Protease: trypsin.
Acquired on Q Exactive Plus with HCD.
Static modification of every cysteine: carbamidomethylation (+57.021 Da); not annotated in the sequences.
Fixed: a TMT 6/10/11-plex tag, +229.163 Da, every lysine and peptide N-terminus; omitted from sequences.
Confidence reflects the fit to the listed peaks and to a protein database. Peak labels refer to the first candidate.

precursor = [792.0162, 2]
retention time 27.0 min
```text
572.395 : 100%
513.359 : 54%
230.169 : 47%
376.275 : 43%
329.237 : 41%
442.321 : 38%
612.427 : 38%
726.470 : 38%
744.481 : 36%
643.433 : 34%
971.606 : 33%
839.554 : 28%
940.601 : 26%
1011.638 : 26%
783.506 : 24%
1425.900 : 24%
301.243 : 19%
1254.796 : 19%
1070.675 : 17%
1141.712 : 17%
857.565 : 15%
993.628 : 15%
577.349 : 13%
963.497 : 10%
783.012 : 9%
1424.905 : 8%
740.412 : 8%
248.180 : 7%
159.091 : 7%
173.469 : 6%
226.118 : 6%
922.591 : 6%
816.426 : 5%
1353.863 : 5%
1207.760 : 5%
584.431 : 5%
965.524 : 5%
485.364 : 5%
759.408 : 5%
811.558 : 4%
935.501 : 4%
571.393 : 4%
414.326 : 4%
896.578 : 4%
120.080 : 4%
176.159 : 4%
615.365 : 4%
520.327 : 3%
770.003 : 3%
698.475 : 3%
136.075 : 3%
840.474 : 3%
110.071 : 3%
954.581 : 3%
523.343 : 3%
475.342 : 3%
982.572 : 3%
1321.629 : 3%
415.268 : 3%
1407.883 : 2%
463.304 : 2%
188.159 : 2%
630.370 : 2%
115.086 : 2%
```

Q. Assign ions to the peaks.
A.
376.275	y1
475.342	y2
572.395	y3
643.433	y4
744.481	y5
857.565	y6
971.606	y7
1070.675	y8
1141.712	y9
1254.796	y10
329.237	b1
442.321	b2
513.359	b3
612.427	b4
726.470	b5
839.554	b6
940.601	b7
1011.638	b8
1207.760	b10
954.581	y7-NH3
922.591	b7-H2O
993.628	b8-H2O
301.243	a1
414.326	a2
485.364	a3
584.431	a4
698.475	a5
811.558	a6
783.012	precursor-H2O^2+
783.506	precursor-NH3^2+
230.169	whole tag

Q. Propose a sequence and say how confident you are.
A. VLAVNLTAPVK (0.99)

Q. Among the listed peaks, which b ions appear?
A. b1, b2, b3, b4, b5, b6, b7, b8 and b10.